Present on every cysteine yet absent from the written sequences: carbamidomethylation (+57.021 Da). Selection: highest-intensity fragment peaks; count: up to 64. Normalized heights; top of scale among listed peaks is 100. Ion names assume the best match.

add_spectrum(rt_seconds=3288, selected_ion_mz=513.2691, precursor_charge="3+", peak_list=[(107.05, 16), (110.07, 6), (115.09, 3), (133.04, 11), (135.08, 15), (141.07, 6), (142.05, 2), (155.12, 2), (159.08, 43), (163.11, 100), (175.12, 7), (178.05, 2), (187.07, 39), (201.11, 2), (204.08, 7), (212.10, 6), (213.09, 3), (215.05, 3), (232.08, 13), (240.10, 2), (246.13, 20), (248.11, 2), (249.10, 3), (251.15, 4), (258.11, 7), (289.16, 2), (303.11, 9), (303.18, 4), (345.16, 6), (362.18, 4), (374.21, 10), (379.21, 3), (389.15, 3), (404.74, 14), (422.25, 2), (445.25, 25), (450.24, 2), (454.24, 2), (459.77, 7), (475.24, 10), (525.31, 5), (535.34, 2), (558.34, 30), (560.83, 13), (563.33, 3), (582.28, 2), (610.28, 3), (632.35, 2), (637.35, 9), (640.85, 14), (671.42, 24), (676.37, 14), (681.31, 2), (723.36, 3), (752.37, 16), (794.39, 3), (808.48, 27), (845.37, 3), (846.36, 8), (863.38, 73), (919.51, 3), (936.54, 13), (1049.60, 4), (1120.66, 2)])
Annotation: {"159.08": "a_2", "187.07": "b_2", "558.34": "y_6", "808.48": "y_8", "445.25": "y_5", "671.42": "y_7", "640.85": "y_12(2+)", "676.37": "y_13(2+)", "404.74": "y_8(2+)", "232.08": "int. AC", "560.83": "y_11(2+)", "936.54": "y_9", "133.04": "immonium C(cam)", "374.21": "y_4", "303.11": "int. AAC", "204.08": "int. AC-CO", "258.11": "b_3", "175.12": "y_1", "345.16": "int. CAL", "110.07": "immonium H", "525.31": "y_10(2+)", "303.18": "y_3", "251.15": "int. HL", "379.21": "int. LQH", "919.51": "y_9-NH3", "1120.66": "y_11", "450.24": "int. ALQH", "240.10": "b_3-H2O"}
Interpretation: DAACALQHLLAAAGR
Posterior probability: 99%
PTMs: only the fixed ones | Monoisotopic mass: 1536.7831 Da | Matched intensity: 51% | Backbone bonds with an ion: 12 of 14

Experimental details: enzyme=trypsin. Acquired on Q Exactive with HCD.